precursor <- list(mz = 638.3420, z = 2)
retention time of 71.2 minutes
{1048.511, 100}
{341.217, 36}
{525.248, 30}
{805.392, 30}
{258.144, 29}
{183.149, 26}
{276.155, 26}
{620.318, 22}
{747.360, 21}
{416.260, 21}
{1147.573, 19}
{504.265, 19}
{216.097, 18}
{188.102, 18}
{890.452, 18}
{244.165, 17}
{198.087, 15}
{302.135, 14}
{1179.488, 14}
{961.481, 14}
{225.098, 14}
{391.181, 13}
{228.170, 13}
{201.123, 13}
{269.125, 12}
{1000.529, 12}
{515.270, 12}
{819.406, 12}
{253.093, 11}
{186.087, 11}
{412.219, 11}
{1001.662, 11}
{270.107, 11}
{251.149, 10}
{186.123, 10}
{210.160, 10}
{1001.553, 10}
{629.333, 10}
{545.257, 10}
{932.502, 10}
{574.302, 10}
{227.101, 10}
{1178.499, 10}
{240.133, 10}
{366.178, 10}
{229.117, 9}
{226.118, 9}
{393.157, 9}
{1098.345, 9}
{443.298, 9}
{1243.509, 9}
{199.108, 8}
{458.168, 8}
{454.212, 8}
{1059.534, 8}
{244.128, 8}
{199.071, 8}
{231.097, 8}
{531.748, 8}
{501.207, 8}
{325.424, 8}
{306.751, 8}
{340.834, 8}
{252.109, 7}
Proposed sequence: KVSGVSVDLDEK (confidence 0.99)
PTMs: none
Molecular formula: C54H94N14O21
Monoisotopic mass: 1274.6718 Da
Intensity explained: 35%
Bond coverage: 7 of 11
Organism: Chlorobaculum tepidum
Observed mass: 1274.669 Da
Order not fixed by the main ion series: G4-V5, S6-D8, E11-K12
Fragment annotation:
y2: 276.155
y3: 391.181
y4: 504.265
y7: 805.392
y9: 961.481
y10: 1048.511
y11: 1147.573
b2: 228.170
b10: 1000.529
y2-H2O: 258.144
b2-H2O: 210.160
precursor-H2O++: 629.333
internal VSG-H2O: 226.118
internal VSG: 244.128
internal SVD: 302.135

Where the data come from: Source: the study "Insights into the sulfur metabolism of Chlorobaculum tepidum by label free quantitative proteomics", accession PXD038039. Origin (species): Chlorobaculum tepidum TLS. Recorded for this sample: material: whole cell lysate; time: 20 hours post incubation. The sample was digested using trypsin. Acquired with HCD fragmentation.